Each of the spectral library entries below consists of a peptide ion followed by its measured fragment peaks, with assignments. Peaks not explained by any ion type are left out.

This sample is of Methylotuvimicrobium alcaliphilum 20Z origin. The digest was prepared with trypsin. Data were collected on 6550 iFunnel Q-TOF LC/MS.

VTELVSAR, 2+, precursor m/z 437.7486
```text
- (72.080 7744) (imm. V)
- (86.096 10000) (imm. L/I)
- (173.130 6006) (a_2)
- (183.114 2529) (b_2-18)
- (201.123 5259) (b_2)
- (312.156 1036) (b_3-18)
- (333.185 2776) (y_3)
- (388.220 1622) (y_7^2)
- (425.239 795) (b_4-18)
- (428.755 1447) (parent-18^2)
- (432.254 3704) (y_4)
- (545.341 2783) (y_5)
- (674.383 6914) (y_6)
- (775.433 1693) (y_7)
```
Assignment confidence: highly likely, 90%

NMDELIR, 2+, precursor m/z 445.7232
```text
- (86.096 1105) (imm. L/I)
- (87.054 662) (a_1)
- (88.039 4607) (imm. D)
- (104.052 652) (imm. M)
- (175.119 2131) (y_1)
- (218.097 6514) (a_2)
- (229.066 1194) (b_2-17)
- (246.095 3674) (b_2)
- (288.203 1293) (y_2)
- (344.089 450) (b_3-17)
- (361.116 453) (b_3)
- (388.699 1622) (y_6^2)
- (401.291 935) (y_3)
- (436.718 489) (parent-18^2)
- (437.214 946) (parent-17^2)
- (490.156 446) (b_4)
- (530.331 1925) (y_4)
- (627.350 670) (y_5-18)
- (645.360 10000) (y_5)
- (776.399 585) (y_6)
```
Assignment confidence: almost certain, 99%

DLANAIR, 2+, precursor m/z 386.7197
```text
- (86.096 1515) (imm. L/I)
- (88.039 765) (a_1)
- (158.093 315) (y_1-17)
- (201.125 10000) (a_2)
- (202.126 1578) (a_2 M+1)
- (229.118 5913) (b_2)
- (272.662 301) (y_5^2)
- (288.200 480) (y_2)
- (300.154 912) (b_3)
- (329.201 348) (y_6^2)
- (359.240 680) (y_3)
- (378.209 620) (parent-17^2)
- (456.254 293) (y_4-17)
- (473.281 2301) (y_4)
- (544.319 8906) (y_5)
- (580.310 327) (b_6-18)
```
Assignment confidence: almost certain, 98%

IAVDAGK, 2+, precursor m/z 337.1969
```text
- (86.098 10000) (imm. L/I)
- (147.111 203) (y_1)
- (157.133 2336) (a_2)
- (187.107 138) (y_2-17)
- (204.133 282) (y_2)
- (275.174 498) (y_3)
- (343.162 117) (int. VDAG)
- (390.199 569) (y_4)
- (399.222 266) (b_4)
- (471.258 107) (y_5-18)
- (489.276 5166) (y_5)
- (560.309 3997) (y_6)
```
Assignment confidence: almost certain, 99%